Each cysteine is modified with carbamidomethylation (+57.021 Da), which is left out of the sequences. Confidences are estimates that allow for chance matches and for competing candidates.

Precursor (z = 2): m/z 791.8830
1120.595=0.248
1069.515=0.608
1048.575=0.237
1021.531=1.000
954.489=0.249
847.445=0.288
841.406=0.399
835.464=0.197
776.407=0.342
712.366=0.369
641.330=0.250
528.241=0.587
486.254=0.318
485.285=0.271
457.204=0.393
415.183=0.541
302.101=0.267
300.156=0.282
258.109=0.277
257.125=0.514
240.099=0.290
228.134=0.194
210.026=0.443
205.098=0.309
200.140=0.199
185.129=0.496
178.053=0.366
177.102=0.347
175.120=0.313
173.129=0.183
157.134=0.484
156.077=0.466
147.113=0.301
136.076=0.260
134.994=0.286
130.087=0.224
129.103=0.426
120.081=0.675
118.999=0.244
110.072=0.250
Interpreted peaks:
110.07	immonium H
156.08	y1
157.13	a2
185.13	b2
257.13	y2
300.16	b3
302.10	int ADD
415.18	b4
457.20	y4
528.24	y5
641.33	y6
712.37	y7
841.41	y8
954.49	y9
1069.52	y10
Interpretation: LADDVDLEALAAETH
Confidence: confident, 99%
Lower-ranked matches: none in contention
Modifications: none
Explained intensity: 43%
Bonds covered: 12 of 14
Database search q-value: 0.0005
Neutral mass: 1581.751 Da
Stretches of unproven order: L1-A2, A12-E13

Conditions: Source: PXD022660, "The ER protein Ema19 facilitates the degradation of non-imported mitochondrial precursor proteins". The study's record names Chlamydomonas reinhardtii and Saccharomyces cerevisiae. Sample details: material: cell lysate; medium: full medium with 2% glucose; extract: GFP-Trap co-immunoprecipitation, on-bead tryptic digest. Digestion of the proteins employed trypsin. Instrument used: Q Exactive HF. Fragment peaks have been charge-reduced to 1+ wherever their charge could be determined.